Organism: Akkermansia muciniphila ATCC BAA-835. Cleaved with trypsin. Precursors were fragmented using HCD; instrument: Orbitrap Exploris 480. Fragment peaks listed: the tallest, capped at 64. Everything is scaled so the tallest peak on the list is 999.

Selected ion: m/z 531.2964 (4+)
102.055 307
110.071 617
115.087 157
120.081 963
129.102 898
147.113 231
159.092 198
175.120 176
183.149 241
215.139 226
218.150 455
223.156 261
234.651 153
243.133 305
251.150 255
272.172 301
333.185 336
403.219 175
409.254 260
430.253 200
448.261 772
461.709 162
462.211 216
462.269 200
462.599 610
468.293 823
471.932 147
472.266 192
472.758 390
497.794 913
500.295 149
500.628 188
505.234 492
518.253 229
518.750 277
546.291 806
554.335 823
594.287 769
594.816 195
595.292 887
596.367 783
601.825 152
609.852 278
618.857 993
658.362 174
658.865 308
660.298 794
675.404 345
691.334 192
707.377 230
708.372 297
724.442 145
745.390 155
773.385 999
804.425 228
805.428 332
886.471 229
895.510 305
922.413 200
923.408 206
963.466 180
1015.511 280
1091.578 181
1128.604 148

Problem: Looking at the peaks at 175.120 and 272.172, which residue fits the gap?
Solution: It works out to 97.052, which fits proline (P) (residue mass 97.053).

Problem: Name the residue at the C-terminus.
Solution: Arginine, R.

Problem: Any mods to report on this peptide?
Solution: No, none.

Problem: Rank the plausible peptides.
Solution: KLDGMDILELVGNKGAPVPR
Reliability: 99%
Other possibilities: none

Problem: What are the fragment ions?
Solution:
mz,ion
773.385,b7
618.857,y12(2+)
497.794,y10(2+)
468.293,y4
554.335,y11(2+)
660.298,b6
448.261,y9(2+)
675.404,y13(2+)
102.055,Imm-E
895.510,y9
272.172,y2
1015.511,b9
609.852,y12-H2O(2+)
886.471,b8
175.120,y1
745.390,a7
234.651,y4(2+)
1128.604,b10
724.442,y7

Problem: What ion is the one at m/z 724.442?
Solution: The peak at m/z 724.442 is assigned to y7, which represents the last 7 residues (KGAPVPR), charge 1+.

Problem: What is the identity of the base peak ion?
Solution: The signal at m/z 773.385 is annotated b7: the first 7 residues (KLDGMDI), charge 1+.

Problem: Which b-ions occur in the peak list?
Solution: b6, b7, b8, b9 and b10.

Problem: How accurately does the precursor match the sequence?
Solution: -2.4 ppm, based on a calculated m/z of 531.2977.